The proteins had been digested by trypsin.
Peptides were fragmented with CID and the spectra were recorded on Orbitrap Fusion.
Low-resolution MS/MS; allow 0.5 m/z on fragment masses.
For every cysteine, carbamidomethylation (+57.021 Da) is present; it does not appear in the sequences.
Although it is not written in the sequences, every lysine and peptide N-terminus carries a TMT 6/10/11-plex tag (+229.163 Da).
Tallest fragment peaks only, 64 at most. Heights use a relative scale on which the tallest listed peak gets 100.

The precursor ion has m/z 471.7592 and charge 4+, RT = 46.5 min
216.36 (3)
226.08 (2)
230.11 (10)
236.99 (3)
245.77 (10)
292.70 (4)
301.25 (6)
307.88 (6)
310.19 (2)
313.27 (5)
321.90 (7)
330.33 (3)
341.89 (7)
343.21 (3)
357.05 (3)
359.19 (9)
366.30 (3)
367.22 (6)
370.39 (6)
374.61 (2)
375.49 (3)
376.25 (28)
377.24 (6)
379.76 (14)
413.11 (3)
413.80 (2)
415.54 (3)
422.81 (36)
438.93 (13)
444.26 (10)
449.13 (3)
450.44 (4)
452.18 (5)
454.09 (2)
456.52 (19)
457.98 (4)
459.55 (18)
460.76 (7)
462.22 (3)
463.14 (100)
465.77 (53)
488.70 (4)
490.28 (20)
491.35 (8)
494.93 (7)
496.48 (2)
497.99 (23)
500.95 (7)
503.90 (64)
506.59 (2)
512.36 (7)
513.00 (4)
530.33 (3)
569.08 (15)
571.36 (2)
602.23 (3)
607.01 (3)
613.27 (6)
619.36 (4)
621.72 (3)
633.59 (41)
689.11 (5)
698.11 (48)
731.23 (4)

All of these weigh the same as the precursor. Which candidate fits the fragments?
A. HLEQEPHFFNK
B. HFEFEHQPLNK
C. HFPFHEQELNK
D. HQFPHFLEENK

Candidate D. Matched b and y ions per candidate: 10 for A, 11 for B, 14 for C and 23 for D.

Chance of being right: 0.99
Peak annotations: 245.77 = y2^2; 359.19 = y1-NH3; 367.22 = b1; 376.25 = y1; 377.24 = y1 13C; 379.76 = b7^3; 422.81 = b8^3; 438.93 = b5^2; 465.77 = b9^3; 490.28 = y2; 491.35 = y2 13C; 569.08 = b7^2; 619.36 = y3; 633.59 = b8^2; 698.11 = b9^2